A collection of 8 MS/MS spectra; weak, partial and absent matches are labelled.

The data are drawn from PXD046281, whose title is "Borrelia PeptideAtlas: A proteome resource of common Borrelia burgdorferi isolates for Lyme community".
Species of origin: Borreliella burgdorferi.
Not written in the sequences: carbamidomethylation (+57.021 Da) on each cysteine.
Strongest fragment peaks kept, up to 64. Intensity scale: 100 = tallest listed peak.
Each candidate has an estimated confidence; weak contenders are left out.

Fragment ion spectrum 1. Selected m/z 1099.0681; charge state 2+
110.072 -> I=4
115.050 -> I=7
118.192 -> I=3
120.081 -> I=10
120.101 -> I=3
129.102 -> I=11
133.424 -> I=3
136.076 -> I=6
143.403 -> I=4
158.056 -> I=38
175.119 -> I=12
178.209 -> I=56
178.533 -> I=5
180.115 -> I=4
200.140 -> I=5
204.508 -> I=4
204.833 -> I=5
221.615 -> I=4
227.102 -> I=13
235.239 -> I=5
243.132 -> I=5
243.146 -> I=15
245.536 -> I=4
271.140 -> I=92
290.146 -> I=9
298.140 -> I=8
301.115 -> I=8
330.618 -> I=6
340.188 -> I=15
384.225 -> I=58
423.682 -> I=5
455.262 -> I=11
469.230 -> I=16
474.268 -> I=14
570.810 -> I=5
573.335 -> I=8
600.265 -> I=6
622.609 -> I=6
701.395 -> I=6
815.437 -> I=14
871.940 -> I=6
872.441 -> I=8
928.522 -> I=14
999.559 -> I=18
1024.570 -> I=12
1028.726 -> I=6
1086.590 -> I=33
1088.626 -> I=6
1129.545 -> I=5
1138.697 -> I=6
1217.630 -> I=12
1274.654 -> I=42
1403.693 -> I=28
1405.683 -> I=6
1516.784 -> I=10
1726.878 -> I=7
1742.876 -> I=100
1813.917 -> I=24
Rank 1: [Acetyl]-N[Deamidated]IIAPELEGMSALNQVAIDR
Est. probability: 0.99
Theoretical neutral mass: 2196.1096 Da; Explained intensity: 50%; Bonds covered: 15 of 19; Residues the ladder does not order: N1-I3, P5-E6, A17-I18
Identified fragments:
175.119	y1+
290.146	y2+
474.268	y4+
573.335	y5+
701.395	y6+
815.437	y7+
928.522	y8+
999.559	y9+
1086.590	y10+
1217.630	y11+
1274.654	y12+
1403.693	y13+
1516.784	y14+
1742.876	y16+
871.940	y16++
1813.917	y17+
243.132	a2+
227.102	int PE
298.140	int APE
340.188	int PEL
455.262	int LNQV
469.230	int PELE
872.441	y16++ isotope

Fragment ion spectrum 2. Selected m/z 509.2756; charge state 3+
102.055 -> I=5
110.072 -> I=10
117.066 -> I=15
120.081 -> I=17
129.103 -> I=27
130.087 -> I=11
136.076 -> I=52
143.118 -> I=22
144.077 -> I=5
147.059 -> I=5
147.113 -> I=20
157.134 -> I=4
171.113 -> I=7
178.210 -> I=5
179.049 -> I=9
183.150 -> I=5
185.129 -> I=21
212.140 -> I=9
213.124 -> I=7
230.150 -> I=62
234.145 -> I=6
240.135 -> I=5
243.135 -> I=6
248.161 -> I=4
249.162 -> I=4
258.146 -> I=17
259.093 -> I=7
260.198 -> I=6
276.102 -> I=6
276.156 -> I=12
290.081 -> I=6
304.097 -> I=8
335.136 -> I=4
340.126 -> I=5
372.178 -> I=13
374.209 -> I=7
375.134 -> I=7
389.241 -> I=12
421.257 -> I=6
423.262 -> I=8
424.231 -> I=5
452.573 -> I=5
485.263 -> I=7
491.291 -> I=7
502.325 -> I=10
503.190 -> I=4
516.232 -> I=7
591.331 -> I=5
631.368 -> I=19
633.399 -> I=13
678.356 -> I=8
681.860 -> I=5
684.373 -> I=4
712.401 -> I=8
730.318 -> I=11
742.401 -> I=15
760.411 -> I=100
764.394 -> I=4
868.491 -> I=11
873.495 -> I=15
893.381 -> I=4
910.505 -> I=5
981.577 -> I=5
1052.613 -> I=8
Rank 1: [Acetyl]-AVMEALGVHDILSK with an M+1 precursor
Est. probability: 0.99
Theoretical neutral mass: 1523.8018 Da; Explained intensity: 20%; Bonds covered: 8 of 13; Residues the ladder does not order: A1-V2, G7-V8, H9-L12
Identified fragments:
147.113	y1+
234.145	y2+
712.401	y6+
868.491	y8+
981.577	y9+
491.291	y9++
1052.613	y10+
591.331	y11++
213.124	b2+
129.103	y1-H2O+
130.087	y1-NH3+
185.129	a2+
102.055	E immonium
110.072	H immonium

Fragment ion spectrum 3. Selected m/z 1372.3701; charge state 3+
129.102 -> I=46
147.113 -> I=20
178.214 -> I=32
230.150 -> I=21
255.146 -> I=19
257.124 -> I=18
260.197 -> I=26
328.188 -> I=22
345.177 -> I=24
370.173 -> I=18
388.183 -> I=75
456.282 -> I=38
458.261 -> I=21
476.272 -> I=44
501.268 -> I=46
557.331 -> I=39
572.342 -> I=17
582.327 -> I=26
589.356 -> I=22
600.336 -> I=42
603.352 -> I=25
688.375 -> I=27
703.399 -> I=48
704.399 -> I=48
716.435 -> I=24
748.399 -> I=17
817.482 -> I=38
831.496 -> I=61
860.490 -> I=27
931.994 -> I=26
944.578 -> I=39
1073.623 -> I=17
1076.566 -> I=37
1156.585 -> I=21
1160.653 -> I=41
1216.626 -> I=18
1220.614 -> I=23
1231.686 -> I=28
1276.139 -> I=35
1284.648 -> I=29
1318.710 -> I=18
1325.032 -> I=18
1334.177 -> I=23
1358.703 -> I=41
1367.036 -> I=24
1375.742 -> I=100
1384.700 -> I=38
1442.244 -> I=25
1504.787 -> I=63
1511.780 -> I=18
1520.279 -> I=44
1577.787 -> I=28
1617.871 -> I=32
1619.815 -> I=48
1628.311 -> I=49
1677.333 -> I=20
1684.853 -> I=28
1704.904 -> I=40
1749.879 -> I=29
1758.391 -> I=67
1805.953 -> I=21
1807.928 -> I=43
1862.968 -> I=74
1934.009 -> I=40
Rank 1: TK[Acetyl]DLVFLTDGTITVQQYNTAGTSLEGSASEIKNLSELK with an M+1 precursor
Est. probability: 0.85
Other contenders: [Acetyl]-TKDLVFLTDGTITVQQYNTAGTSLEGSASEIKNLSELK with an M+1 precursor (0.15)
The doubt is over which residue is modified.
Theoretical neutral mass: 4113.1005 Da; Explained intensity: 67%; Bonds covered: 29 of 37; Residues the ladder does not order: T1-L4, G10-I12, Y17-T19, S35-E36
Identified fragments (top candidate):
147.113	y1+
260.197	y2+
476.272	y4+
589.356	y5+
703.399	y6+
831.496	y7+
944.578	y8+
1073.623	y9+
1160.653	y10+
1231.686	y11+
1318.710	y12+
1375.742	y13+
688.375	y13++
1504.787	y14+
1617.871	y15+
1704.904	y16+
1805.953	y17+
1862.968	y18+
931.994	y18++
1934.009	y19+
1156.585	y22++
1220.614	y23++
1284.648	y24++
1334.177	y25++
1384.700	y26++
1520.279	y29++
1577.787	y30++
1628.311	y31++
1684.853	y32++
1758.391	y33++
1807.928	y34++
129.102	y1-H2O+
458.261	y4-H2O+
1276.139	y24-NH3++
1619.815	y31-NH3++
1749.879	y33-NH3++
257.124	int QQ
328.188	int DLV
704.399	y6+ isotope

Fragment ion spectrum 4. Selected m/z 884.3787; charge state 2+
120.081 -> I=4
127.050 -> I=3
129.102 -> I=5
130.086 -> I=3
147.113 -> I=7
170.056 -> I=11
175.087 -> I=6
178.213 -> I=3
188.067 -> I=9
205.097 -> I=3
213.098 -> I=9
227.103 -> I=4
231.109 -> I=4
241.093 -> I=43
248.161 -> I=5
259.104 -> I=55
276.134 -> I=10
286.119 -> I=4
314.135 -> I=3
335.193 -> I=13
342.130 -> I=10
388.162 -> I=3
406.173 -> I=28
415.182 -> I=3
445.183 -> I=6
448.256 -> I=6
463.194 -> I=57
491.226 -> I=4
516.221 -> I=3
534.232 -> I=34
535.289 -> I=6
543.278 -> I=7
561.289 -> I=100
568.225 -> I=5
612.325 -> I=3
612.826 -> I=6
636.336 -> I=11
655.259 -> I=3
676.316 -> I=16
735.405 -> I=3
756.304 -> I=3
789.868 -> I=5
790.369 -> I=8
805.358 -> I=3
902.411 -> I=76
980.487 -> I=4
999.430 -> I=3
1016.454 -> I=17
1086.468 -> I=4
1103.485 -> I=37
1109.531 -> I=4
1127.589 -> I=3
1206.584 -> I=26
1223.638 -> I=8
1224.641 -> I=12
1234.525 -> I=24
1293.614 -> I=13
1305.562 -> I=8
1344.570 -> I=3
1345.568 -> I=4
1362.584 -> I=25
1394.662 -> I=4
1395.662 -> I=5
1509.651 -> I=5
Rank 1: [Acetyl]-GSAFGAMSNPEDPESTK with an M+1 precursor
Est. probability: 0.99
Theoretical neutral mass: 1765.7465 Da; Explained intensity: 50%; Bonds covered: 13 of 16; Residues the ladder does not order: G1-A3, P13-E14
Identified fragments:
147.113	y1+
248.161	y2+
335.193	y3+
561.289	y5+
676.316	y6+
805.358	y7+
902.411	y8+
1016.454	y9+
1103.485	y10+
1234.525	y11+
1305.562	y12+
1362.584	y13+
1509.651	y14+
129.102	y1-H2O+
130.086	y1-NH3+
543.278	y5-H2O+
999.430	y9-NH3+
1086.468	y10-NH3+
1344.570	y13-H2O+
1345.568	y13-NH3+
205.097	int FG
227.103	int PE
276.134	int AFG
314.135	int PES
342.130	int PED
415.182	int PEST
568.225	int PEDPE
655.259	int PEDPES
120.081	F immonium

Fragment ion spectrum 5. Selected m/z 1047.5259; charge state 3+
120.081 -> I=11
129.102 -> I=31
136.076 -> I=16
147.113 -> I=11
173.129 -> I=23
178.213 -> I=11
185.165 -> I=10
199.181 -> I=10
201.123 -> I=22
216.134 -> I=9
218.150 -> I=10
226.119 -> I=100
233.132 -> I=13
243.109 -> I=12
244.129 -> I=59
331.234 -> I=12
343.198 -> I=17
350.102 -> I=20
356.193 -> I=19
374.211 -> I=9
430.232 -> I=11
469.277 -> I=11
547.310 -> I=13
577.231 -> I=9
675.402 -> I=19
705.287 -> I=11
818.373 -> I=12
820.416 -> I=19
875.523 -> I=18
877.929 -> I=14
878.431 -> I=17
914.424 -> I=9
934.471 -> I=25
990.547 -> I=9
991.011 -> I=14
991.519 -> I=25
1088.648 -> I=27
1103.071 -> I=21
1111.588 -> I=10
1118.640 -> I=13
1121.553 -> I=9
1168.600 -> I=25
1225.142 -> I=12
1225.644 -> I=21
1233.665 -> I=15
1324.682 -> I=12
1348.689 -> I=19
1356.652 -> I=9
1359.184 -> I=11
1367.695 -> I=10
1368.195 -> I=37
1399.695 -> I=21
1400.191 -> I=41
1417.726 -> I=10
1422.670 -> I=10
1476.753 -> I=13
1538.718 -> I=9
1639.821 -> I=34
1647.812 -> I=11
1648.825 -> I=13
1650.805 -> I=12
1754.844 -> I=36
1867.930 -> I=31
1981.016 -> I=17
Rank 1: [Acetyl]-SIVSDM[Oxidation]LNQLLLDYQDDKDSIKTDIAK with an M+1 precursor
Est. probability: 0.50
Other contenders: [Acetyl]-SIVSDM[Oxidation]LN[Deamidated]QLLLDYQDDKDSIKTDIAK (0.45)
Either deamidation, or the instrument picked a heavier isotope.
Identified fragments (top candidate):
147.113	y1+
218.150	y2+
331.234	y3+
547.310	y5+
675.402	y6+
875.523	y8+
990.547	y9+
1118.640	y10+
1233.665	y11+
1348.689	y12+
1476.753	y13+
1639.821	y14+
820.416	y14++
1754.844	y15+
877.929	y15++
1867.930	y16+
934.471	y16++
1981.016	y17+
991.011	y17++
1111.588	y19++
1168.600	y20++
1225.142	y21++
1399.695	y24++
129.102	y1-H2O+
201.123	y2-NH3+
1103.071	y19-NH3++
1367.695	y24-CH4SO++
216.134	int DK-CO
243.109	int NQ
244.129	int DK
350.102	int SDM[Oxidation]
356.193	int LNQ
469.277	int LNQL
136.076	Y immonium
878.431	y15++ isotope
991.519	y17++ isotope
1225.644	y21++ isotope
1368.195	y24-CH4SO++ isotope
1400.191	y24++ isotope

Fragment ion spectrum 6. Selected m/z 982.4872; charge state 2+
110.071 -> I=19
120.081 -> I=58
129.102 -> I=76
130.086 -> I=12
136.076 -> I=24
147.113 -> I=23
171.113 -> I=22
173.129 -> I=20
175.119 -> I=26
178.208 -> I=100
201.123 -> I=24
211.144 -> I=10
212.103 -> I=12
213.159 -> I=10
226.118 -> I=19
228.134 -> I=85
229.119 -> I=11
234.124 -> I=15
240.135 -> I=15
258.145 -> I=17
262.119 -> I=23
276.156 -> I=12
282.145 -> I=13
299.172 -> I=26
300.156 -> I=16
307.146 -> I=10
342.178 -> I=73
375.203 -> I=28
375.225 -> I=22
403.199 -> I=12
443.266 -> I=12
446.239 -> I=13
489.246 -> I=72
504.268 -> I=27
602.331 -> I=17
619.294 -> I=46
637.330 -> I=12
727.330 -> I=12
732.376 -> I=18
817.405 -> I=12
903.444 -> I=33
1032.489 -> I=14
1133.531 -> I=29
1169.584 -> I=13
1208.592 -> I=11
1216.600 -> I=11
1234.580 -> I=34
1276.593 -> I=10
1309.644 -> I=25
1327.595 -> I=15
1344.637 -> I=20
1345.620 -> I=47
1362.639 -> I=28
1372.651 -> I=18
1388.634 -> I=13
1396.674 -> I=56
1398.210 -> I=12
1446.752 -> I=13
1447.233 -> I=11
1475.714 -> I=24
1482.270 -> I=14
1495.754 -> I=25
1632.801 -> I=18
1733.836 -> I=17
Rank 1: [Acetyl]-AIN[Deamidated]FIQTTEGNLN[Deamidated]EVEK
Est. probability: 0.90
Theoretical neutral mass: 1962.9422 Da; Explained intensity: 39%; Bonds covered: 12 of 16; Residues the ladder does not order: A1-F4, G10-N11
Identified fragments:
147.113	y1+
276.156	y2+
375.225	y3+
504.268	y4+
619.294	y5+
732.376	y6+
903.444	y8+
1032.489	y9+
1133.531	y10+
1234.580	y11+
1362.639	y12+
1475.714	y13+
129.102	y1-H2O+
130.086	y1-NH3+
258.145	y2-H2O+
1344.637	y12-H2O+
201.123	int IN[Deamidated]-CO
228.134	int NL
229.119	int IN[Deamidated]
120.081	F immonium

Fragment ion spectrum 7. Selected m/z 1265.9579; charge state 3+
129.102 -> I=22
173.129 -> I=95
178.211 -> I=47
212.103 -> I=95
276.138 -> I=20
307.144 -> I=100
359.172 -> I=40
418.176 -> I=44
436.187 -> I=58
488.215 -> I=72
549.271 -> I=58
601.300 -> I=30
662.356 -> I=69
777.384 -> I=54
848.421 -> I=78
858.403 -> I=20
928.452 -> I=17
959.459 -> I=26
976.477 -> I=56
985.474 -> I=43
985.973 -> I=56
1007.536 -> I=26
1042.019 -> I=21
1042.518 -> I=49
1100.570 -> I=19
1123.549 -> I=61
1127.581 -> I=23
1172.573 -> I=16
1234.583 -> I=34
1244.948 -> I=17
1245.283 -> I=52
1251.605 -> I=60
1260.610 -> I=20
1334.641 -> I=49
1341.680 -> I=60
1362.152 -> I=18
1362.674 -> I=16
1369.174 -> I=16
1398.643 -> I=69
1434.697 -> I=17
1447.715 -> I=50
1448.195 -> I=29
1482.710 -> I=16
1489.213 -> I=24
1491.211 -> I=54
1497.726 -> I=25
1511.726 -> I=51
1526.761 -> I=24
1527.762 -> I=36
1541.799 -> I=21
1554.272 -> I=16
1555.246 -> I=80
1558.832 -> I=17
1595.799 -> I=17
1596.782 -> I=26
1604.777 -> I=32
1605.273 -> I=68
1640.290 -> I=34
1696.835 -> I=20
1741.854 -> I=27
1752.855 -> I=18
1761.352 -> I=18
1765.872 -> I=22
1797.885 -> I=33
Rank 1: unidentified

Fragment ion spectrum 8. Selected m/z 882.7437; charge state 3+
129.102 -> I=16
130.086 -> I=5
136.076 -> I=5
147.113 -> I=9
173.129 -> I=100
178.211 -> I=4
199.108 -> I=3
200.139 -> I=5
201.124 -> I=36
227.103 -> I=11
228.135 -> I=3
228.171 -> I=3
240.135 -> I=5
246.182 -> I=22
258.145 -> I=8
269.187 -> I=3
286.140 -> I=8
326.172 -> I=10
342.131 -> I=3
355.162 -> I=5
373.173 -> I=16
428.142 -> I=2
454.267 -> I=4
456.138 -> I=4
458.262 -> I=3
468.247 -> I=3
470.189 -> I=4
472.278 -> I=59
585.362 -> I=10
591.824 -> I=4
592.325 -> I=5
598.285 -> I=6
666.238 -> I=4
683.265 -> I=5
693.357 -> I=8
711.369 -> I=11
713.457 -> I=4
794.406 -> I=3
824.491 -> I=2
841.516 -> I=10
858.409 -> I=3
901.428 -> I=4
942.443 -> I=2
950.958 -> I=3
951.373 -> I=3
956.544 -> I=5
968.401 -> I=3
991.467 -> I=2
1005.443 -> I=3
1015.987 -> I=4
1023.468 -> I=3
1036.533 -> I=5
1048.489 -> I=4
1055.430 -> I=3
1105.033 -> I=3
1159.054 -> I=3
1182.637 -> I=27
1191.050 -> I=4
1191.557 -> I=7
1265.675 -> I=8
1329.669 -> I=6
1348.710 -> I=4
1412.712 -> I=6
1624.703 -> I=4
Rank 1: SLGDLN[Deamidated]NDENLMM[Oxidation]PEDQKLPEVK
Est. probability: 0.45
Other contenders: SLGDLNNDEN[Deamidated]LMM[Oxidation]PEDQKLPEVK (0.20); SLGDLNN[Deamidated]DENLMM[Oxidation]PEDQKLPEVK (0.15); SLGDLNNDENLMM[Oxidation]PEDQKLPEVK with an M+1 precursor (0.05)
Identified fragments (top candidate):
147.113	y1+
246.182	y2+
472.278	y4+
585.362	y5+
713.457	y6+
841.516	y7+
956.544	y8+
1182.637	y10+
591.824	y10++
1329.669	y11+
201.124	b2+
258.145	b3+
373.173	b4+
129.102	y1-H2O+
130.086	y1-NH3+
228.171	y2-H2O+
454.267	y4-H2O+
824.491	y7-NH3+
1265.675	y11-CH4SO+
240.135	b3-H2O+
355.162	b4-H2O+
468.247	b5-H2O+
1055.430	b10-H2O+
173.129	a2+
199.108	int PE-CO
200.139	int NL-CO
227.103	int PE
228.135	int NL
286.140	int LGD
326.172	int PEV
342.131	int PED
470.189	int PEDQ
598.285	int PEDQK
711.369	int PEDQKL
592.325	y10++ isotope